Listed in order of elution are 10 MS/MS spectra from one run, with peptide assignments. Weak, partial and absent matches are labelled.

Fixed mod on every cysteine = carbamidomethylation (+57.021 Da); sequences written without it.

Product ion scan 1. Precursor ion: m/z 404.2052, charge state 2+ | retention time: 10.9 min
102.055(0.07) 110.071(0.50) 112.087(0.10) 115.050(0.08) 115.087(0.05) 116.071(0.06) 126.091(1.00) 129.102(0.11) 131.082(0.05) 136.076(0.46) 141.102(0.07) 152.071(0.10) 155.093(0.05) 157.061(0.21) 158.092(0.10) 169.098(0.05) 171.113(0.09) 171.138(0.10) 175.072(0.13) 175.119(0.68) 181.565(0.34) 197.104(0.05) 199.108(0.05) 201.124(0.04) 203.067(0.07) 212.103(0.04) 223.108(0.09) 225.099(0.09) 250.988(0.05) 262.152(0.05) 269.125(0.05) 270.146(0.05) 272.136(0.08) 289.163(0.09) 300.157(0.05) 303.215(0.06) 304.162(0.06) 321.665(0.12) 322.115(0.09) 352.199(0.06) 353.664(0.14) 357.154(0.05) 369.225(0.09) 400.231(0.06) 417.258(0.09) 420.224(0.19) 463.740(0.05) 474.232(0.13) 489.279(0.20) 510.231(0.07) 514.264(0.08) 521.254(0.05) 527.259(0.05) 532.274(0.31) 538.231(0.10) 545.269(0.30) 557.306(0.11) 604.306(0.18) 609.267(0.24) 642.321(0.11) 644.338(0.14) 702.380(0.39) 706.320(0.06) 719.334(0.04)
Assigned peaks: {"y1": 175.119, "y3": 369.225, "y5": 557.306, "y6": 644.338, "y1-NH3": 158.092, "y3-NH3": 352.199, "y5-H2O++": 270.146, "a2": 223.108, "immonium R-NH3": 112.087, "immonium Y": 136.076}
Best match: YSSTPPR [tentative]
Precursor neutral mass: 806.396 Da

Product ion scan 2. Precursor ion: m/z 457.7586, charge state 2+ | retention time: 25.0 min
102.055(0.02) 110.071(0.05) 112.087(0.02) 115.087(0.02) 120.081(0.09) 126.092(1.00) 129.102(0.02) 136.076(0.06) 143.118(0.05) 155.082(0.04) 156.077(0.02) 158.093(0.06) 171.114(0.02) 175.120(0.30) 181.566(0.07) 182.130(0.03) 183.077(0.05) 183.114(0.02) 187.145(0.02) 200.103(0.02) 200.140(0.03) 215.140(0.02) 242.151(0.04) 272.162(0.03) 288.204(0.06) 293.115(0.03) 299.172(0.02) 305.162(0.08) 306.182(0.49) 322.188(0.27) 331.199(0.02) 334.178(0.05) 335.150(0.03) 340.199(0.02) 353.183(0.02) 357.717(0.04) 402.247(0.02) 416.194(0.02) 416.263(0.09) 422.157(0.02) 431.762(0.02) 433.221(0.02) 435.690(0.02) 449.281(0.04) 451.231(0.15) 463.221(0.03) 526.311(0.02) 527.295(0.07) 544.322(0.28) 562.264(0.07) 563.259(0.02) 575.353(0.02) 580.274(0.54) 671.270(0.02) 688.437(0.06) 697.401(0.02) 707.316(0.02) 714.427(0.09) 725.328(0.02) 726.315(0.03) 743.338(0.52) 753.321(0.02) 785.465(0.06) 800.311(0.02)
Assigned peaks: {"y1": 175.120, "y2": 288.204, "y3": 416.263, "y4": 544.322, "y5": 714.427, "y5++": 357.717, "y6": 785.465, "y1-NH3": 158.093, "y4-H2O": 526.311, "y4-NH3": 527.295, "y5-NH3": 697.401, "b2-H2O": 183.077, "b3-H2O": 353.183, "a1": 102.055, "immonium R-NH3": 112.087, "immonium K(ac)-NH3": 126.092, "immonium K(ac)": 143.118}
Best match: [+42.0106]-SAK[+42.0106]QQLR [firm]
Backbone bonds with an ion: 6 of 6
Protein's organism: Saccharomyces cerevisiae
Precursor neutral mass: 913.503 Da
Order not fixed by the main ion series: none

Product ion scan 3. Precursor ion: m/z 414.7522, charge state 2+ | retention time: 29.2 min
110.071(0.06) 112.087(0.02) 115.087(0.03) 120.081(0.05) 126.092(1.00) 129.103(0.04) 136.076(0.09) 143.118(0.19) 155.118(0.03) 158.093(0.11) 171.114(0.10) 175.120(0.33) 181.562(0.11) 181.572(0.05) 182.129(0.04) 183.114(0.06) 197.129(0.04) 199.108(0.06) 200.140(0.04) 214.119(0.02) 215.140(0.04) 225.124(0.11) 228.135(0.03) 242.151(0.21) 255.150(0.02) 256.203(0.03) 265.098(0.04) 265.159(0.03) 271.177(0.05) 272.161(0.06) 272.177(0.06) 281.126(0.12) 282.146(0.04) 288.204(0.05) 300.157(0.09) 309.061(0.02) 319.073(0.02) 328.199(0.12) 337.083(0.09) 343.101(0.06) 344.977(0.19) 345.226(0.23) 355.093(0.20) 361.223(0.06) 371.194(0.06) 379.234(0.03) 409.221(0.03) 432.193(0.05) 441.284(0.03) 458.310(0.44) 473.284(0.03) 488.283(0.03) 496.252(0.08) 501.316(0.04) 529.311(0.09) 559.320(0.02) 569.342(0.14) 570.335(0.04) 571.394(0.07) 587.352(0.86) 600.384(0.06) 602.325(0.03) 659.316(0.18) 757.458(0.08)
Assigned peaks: {"y1": 175.120, "y2": 288.204, "y3": 345.226, "y4": 458.310, "y5": 587.352, "y6": 757.458, "y6++": 379.234, "b2": 242.151, "b3": 371.194, "y1-NH3": 158.093, "y2-NH3": 271.177, "y3-NH3": 328.199, "y4-NH3": 441.284, "y5-H2O": 569.342, "b2-NH3": 225.124, "internal IG": 171.114, "internal K[+42.0106]E-CO": 272.161, "internal K[+42.0106]E-H2O": 282.146, "internal K[+42.0106]E": 300.157, "immonium R-NH3": 112.087, "immonium K(ac)-NH3": 126.092, "immonium K(ac)": 143.118}
Best match: AK[+42.0106]EIGLR [good]
Backbone bonds with an ion: 6 of 6
Protein's organism: Saccharomyces cerevisiae
Precursor neutral mass: 827.490 Da
Order not fixed by the main ion series: none

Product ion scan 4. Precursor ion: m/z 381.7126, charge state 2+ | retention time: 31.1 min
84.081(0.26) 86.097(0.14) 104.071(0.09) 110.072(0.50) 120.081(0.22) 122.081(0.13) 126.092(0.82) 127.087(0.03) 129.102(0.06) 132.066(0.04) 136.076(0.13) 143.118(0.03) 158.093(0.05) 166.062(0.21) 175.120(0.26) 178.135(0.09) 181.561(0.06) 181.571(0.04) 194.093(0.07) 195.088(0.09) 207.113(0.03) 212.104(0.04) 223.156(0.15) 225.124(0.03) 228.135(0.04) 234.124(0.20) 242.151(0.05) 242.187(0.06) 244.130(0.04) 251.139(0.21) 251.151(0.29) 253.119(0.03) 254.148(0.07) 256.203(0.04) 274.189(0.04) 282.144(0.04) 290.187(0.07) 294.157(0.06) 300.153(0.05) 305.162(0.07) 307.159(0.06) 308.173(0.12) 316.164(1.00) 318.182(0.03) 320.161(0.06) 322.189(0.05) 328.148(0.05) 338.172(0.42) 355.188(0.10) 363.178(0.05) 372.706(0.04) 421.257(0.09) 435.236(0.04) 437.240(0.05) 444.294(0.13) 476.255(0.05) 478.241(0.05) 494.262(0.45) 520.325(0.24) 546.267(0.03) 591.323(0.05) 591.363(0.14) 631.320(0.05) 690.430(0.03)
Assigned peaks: -
Best match: none found
Precursor neutral mass: 761.411 Da

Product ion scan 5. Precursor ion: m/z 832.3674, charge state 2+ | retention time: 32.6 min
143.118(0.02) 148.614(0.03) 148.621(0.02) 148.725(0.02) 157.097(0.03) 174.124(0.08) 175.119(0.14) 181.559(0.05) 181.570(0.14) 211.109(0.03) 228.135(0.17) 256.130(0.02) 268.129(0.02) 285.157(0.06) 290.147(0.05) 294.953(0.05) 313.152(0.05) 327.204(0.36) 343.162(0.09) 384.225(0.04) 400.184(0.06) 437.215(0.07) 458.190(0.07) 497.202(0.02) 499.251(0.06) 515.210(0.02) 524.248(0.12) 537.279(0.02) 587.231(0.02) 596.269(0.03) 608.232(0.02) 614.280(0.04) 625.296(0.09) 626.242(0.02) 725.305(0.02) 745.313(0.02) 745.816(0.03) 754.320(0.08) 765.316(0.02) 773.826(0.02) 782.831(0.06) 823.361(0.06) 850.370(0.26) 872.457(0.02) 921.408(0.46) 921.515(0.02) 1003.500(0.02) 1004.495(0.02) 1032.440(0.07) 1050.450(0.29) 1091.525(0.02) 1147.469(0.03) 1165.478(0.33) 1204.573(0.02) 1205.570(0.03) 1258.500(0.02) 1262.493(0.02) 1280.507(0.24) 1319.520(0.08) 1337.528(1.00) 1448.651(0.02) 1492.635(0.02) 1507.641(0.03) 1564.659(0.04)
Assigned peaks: -
Best match: unknown
Precursor neutral mass: 1662.720 Da

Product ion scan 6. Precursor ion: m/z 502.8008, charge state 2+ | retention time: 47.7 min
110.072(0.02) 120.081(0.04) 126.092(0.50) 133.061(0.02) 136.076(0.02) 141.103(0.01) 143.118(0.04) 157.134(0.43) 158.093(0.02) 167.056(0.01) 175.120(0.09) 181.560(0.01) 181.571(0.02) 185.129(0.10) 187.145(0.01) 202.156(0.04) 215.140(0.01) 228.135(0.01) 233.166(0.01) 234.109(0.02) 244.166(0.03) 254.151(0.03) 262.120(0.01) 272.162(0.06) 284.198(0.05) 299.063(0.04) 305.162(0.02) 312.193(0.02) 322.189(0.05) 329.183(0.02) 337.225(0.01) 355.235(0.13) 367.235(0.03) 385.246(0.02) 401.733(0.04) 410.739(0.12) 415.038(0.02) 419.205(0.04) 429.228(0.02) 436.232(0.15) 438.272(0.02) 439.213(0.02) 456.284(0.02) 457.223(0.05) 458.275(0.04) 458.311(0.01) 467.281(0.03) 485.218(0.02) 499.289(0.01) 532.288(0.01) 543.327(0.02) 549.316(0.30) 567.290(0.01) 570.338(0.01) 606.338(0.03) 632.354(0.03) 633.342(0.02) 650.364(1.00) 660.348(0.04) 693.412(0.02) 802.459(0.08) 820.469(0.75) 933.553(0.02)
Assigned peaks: {"y1": 175.120, "y2": 322.189, "y3": 436.232, "y4": 549.316, "y5": 650.364, "y6": 820.469, "y6++": 410.739, "y7": 933.553, "y7++": 467.281, "b2": 185.129, "b3": 355.235, "b4": 456.284, "y1-NH3": 158.093, "y2-NH3": 305.162, "y3-NH3": 419.205, "y4-NH3": 532.288, "y5-H2O": 632.354, "y5-NH3": 633.342, "y6-H2O": 802.459, "y6-H2O++": 401.733, "y7-H2O++": 458.275, "b3-H2O": 337.225, "b4-H2O": 438.272, "a2": 157.134, "internal TI-CO": 187.145, "internal TI": 215.140, "internal IN": 228.135, "internal K[+42.0106]T-CO": 244.166, "internal K[+42.0106]T-H2O": 254.151, "internal NF": 262.120, "internal K[+42.0106]T": 272.162, "internal LK[+42.0106]": 284.198, "internal TIN": 329.183, "internal LK[+42.0106]T-H2O": 367.235, "internal LK[+42.0106]T": 385.246, "internal K[+42.0106]TIN": 499.289, "immonium F": 120.081, "immonium K(ac)-NH3": 126.092, "immonium K(ac)": 143.118}
Best match: ALK[+42.0106]TINFR [firm]
Backbone bonds with an ion: 7 of 7
Protein's organism: Saccharomyces cerevisiae
Precursor neutral mass: 1003.587 Da
Order not fixed by the main ion series: none

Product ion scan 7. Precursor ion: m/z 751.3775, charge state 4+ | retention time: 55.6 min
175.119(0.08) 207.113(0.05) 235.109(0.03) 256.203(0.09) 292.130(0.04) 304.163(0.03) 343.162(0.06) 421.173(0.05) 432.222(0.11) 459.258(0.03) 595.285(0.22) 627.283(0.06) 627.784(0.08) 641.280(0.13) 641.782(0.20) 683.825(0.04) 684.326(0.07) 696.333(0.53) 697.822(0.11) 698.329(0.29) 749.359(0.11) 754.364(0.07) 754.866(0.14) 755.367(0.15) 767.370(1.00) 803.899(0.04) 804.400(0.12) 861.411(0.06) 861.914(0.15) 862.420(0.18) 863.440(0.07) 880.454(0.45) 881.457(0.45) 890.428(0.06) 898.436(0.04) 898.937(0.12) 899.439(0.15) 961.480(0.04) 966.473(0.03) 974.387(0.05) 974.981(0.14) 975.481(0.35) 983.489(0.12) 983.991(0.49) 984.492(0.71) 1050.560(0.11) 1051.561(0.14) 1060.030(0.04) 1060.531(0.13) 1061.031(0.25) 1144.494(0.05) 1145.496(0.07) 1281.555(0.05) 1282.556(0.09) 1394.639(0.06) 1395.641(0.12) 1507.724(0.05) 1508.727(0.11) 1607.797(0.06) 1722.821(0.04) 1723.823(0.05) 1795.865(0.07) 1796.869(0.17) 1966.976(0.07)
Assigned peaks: -
Best match: not identified
Precursor neutral mass: 3001.481 Da

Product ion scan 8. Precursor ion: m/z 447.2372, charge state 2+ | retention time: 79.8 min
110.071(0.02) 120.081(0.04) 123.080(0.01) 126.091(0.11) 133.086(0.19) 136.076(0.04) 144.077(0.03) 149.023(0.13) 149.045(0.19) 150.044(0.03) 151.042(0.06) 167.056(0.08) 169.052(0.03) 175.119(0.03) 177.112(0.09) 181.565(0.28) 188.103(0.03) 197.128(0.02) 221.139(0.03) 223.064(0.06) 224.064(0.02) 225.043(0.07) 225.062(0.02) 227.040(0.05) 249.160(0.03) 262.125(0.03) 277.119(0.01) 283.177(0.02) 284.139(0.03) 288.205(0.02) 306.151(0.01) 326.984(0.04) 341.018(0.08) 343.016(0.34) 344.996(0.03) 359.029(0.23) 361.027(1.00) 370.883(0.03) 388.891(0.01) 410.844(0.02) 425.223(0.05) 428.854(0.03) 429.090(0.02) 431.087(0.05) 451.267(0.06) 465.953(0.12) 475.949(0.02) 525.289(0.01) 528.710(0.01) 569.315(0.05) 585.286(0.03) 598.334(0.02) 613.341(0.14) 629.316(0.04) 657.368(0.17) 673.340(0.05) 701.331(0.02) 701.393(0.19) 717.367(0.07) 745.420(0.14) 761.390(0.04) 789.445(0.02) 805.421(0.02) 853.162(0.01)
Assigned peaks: -
Best match: no peptide assigned
Precursor neutral mass: 892.460 Da

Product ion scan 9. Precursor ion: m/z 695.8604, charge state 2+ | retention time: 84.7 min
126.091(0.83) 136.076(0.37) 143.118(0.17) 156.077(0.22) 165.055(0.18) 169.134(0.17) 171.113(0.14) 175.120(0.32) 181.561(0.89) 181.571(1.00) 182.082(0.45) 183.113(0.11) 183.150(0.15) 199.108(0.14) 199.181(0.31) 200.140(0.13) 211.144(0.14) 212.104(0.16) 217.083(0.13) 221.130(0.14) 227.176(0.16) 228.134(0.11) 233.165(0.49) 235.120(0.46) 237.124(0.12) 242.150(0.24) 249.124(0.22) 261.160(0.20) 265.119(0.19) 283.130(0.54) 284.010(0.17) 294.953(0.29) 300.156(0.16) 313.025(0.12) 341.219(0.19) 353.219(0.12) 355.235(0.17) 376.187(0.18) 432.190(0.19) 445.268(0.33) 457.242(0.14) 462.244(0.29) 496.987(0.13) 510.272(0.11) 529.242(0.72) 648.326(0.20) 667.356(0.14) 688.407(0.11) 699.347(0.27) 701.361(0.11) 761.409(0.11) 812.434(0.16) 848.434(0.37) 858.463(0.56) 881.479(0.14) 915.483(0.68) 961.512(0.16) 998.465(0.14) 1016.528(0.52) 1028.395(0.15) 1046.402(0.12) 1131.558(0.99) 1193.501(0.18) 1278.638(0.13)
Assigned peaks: {"y1": 182.082, "y2": 283.130, "b2": 227.176, "b3": 355.235, "b5": 688.407, "b6": 848.434, "b7": 961.512, "y2-H2O": 265.119, "a2": 199.181, "immonium K(ac)-NH3": 126.091, "immonium Y": 136.076, "immonium K(ac)": 143.118}
Best match: ILQYK[+42.0106]CIFTY [good]
Backbone bonds with an ion: 7 of 9
Protein's organism: Saccharomyces cerevisiae
Precursor neutral mass: 1389.706 Da
Order not fixed by the main ion series: Y4-K5
Probable co-eluting peptide: LFDTGPLWTWR (2+, m/z 696.36): y1 175.120, b2 261.160, b3 376.187, y3 462.244, y4 648.326, y5 761.409, y6 858.463, y7 915.483, y8 1016.528, y9 1131.558, y10 1278.638

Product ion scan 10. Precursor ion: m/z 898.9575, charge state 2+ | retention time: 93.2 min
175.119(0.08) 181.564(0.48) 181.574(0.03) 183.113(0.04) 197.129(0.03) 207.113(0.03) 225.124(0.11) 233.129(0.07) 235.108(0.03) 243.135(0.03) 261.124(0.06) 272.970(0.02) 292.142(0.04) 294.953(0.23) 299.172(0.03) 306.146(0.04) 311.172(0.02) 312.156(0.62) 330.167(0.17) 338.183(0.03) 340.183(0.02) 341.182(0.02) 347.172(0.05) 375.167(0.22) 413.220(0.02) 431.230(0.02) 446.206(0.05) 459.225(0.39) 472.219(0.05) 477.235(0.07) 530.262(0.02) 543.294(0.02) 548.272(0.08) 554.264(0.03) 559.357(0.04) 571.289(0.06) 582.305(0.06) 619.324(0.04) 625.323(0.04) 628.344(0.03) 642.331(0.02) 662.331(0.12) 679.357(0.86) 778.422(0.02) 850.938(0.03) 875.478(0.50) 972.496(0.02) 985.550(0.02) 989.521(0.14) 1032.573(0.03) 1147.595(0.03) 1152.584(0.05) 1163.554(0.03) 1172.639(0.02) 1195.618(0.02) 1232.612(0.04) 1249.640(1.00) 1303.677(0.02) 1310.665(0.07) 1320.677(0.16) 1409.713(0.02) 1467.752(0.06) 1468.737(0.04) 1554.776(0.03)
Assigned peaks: -
Best match: unassigned
Precursor neutral mass: 1795.900 Da

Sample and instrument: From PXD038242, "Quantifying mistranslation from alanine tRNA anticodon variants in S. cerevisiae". The sample was prepared from Saccharomyces cerevisiae. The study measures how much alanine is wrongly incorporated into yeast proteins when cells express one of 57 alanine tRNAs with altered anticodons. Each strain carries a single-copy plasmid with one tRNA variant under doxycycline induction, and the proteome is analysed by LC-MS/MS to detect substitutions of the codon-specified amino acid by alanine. Recorded for this sample: material: cells; medium: medium lacking leucine and uracil. Protease: trypsin. Peptides were fragmented with HCD and the spectra were recorded on Orbitrap Eclipse.